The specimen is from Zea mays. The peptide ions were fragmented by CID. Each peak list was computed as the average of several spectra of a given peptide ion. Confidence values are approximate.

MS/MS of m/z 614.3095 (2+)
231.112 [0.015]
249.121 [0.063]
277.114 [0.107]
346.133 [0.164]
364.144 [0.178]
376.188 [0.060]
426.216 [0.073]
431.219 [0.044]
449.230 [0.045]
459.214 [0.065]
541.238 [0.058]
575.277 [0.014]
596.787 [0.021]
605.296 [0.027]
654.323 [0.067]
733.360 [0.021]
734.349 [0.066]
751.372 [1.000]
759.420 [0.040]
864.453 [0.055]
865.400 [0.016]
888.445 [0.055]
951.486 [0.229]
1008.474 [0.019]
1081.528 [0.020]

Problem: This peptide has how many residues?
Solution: 10 residues.

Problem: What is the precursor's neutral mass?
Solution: It comes to 1226.604 Da, via (m/z − 1.00728) × 2.

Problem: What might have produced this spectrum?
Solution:
1. FESIPLDHNR (prob. 0.99)

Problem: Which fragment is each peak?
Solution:
249.121,a2
277.114,b2
346.133,b3-18
364.144,b3
376.188,y6(2+)
426.216,y3
459.214,b4-18
541.238,y4
605.296,parent-18(2+)
654.323,y5
733.360,y6-18
734.349,y6-17
751.372,y6
864.453,y7
951.486,y8